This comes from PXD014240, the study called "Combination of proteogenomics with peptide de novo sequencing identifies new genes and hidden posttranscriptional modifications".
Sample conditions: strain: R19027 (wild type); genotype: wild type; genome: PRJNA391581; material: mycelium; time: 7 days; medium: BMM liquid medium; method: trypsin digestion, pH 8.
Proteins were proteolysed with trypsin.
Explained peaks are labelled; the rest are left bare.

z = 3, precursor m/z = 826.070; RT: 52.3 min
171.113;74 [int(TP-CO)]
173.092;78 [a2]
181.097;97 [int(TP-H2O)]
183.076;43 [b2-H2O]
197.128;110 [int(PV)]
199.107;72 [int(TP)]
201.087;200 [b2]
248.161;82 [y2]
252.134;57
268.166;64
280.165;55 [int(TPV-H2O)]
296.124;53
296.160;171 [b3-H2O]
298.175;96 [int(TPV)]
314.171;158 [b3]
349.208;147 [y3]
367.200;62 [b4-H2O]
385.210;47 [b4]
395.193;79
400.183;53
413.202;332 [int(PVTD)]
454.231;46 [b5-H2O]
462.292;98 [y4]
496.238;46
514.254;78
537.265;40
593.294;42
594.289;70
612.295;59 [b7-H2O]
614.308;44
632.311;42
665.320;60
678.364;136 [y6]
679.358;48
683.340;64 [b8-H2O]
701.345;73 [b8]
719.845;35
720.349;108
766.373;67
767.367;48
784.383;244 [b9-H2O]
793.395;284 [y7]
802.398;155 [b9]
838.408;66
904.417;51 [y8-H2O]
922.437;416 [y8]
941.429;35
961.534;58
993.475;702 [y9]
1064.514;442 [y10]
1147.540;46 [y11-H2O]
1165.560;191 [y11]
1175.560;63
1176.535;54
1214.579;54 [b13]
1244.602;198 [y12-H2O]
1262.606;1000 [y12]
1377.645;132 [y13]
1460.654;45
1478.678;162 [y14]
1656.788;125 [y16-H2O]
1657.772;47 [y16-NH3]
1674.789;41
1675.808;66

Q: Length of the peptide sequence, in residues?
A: It contains 25 residues.

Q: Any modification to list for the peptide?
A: No modifications to list.

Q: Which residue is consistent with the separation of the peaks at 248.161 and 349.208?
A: The separation is 101.047, consistent with threonine (T) at residue mass 101.048.

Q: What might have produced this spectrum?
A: EALASTGATPVTDPTAAEDSELTTK
Match probability: 99%